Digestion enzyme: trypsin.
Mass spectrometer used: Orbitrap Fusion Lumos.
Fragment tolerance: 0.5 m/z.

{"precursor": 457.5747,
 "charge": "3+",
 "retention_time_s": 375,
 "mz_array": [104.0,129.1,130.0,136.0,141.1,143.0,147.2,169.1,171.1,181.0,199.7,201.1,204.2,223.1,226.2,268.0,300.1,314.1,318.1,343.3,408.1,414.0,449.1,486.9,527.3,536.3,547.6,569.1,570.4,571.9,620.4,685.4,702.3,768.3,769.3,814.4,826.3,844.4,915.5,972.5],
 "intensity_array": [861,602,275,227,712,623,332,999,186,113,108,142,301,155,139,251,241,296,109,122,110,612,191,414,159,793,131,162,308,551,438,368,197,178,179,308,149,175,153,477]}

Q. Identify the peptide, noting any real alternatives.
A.
* MPAVGTEDRPLGK (99%)

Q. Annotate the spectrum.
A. 104.0 Imm-M | 129.1 y1-H2O | 147.2 y1 | 201.1 a2 | 204.2 y2 | 300.1 b3 | 343.3 y6++ | 408.1 y7++ or y12-H2O+++ | 414.0 y12+++ | 486.9 y9++ | 527.3 y10-H2O++ | 536.3 y10++ | 570.4 y5 | 571.9 y11++ | 620.4 y12++ | 685.4 y6 | 814.4 y7 | 915.5 y8 | 972.5 y9